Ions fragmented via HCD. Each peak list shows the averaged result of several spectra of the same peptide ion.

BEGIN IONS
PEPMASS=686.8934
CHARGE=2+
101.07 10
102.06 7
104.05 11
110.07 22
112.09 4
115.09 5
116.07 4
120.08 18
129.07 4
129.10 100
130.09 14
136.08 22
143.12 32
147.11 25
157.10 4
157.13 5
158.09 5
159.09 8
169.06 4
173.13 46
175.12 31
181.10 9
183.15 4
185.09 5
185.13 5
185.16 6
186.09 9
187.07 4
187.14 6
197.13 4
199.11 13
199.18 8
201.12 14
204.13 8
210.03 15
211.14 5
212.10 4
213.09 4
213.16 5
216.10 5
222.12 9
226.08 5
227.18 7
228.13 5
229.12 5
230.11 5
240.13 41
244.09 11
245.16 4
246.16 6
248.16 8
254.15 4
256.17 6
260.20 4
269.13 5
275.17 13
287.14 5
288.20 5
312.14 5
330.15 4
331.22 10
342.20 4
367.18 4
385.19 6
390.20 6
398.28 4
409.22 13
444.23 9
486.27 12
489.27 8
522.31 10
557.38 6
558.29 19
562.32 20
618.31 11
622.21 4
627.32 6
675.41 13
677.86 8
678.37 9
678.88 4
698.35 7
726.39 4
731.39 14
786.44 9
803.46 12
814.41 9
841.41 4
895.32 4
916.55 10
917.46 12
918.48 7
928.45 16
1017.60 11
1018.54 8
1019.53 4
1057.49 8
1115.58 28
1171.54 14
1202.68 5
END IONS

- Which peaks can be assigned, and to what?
  - y1 +K, 147.11
- y2 +T, 248.16
- y6, 562.32
- y7 +I, 675.41
- y8 +Q, 803.46
- y9 +I, 916.55
- y10 +T, 1017.60
- y12 +GQ, 1202.68
- b3 +AVG, 228.13
- y1-18, 129.10
- y1-17, 130.09
- y8-17, 786.44
- a2, 143.12
- Imm-Q, 101.07

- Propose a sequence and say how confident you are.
  AVGQTIQIGSGITK
Confidence in the match: near certain

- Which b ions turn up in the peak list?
  b3.